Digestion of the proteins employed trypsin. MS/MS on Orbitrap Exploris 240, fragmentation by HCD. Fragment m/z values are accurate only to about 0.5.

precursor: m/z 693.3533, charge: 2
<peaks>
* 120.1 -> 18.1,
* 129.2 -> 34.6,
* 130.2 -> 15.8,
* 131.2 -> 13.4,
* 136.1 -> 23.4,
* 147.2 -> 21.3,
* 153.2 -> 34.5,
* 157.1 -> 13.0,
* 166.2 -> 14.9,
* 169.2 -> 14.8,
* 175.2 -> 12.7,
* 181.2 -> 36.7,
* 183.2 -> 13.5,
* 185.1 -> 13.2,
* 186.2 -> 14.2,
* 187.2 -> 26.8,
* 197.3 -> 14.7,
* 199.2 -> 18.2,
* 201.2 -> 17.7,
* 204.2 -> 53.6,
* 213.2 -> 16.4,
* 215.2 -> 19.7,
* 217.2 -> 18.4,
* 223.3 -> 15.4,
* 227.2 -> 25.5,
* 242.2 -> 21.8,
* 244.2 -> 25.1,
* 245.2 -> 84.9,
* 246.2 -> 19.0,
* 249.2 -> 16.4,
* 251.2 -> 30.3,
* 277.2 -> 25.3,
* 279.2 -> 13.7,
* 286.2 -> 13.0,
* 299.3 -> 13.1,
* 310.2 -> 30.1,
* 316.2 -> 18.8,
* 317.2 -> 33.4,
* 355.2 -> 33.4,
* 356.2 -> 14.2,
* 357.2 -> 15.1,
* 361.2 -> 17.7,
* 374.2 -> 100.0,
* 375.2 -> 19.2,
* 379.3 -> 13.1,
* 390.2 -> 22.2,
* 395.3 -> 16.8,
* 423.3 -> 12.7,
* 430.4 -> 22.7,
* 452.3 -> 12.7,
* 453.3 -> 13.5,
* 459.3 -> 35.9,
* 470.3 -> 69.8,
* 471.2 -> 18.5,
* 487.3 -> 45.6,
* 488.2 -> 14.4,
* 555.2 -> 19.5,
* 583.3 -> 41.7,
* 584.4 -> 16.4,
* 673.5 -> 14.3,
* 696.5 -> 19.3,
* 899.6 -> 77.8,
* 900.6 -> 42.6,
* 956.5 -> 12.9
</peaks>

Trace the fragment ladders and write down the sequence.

Converting the precursor at m/z 693.3533 (2+) to neutral mass gives 1384.692 Da.

y series, C-terminal residue first, counted from water plus a proton (19.018):
y1 147.2: +128.2 = K/Q
y2 204.2: +57.0 = G
y3 317.2: +113.0 = L/I
y4 430.4: +113.2 = L/I
y6 673.5: +243.1 = a gap that may be D + K/Q, or E + N, or G + W, or R + S (this step gives no order)
y8 899.6: +226.1 = a gap that may be E + P, or L/I + L/I (this step gives no order)
The whole peptide (MH+) lies 486.1 above the last y ion, matching a gap, left open

b ladder (N-terminus first), start = proton (1.007):
b2 245.2: +244.2 = a gap that may be D + E, or F + P, or L/I + M, or M(+15.99) + P (this step gives no order)
b3 374.2: +129.0 = E
b4 487.3: +113.1 = L/I
b5 584.4: +97.1 = P
b ion 956.5: +372.1 = possibly W + W

Across the two ladders, b 584.4 to the complement of y 673.5: 128.8 = E

Sequence with mass gaps: [gap 244.2]ELPE[gap 243.1]LLG(K/Q). Read L as L or I.

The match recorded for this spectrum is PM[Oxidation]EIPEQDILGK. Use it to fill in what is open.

The gap of 244.2 is PM[Oxidation], calculated 244.088.
The gap of 243.1 is QD, calculated 243.086.
The whole peptide comes to 1384.691 Da, against 1384.692 measured.

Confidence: 99%
Ions assigned:
374.2	b3
245.2	b2
899.6	y8
204.2	y2
487.3	b4
900.6	y8 13C
459.3	a4
129.2	y1-H2O
317.2	y3
187.2	y2-NH3
227.2	b2-H2O
430.4	y4
147.2	y1
375.2	b3 13C
217.2	a2
584.4	b5
488.2	b4 13C
673.5	y6
186.2	y2-H2O
299.3	y3-H2O
956.5	b8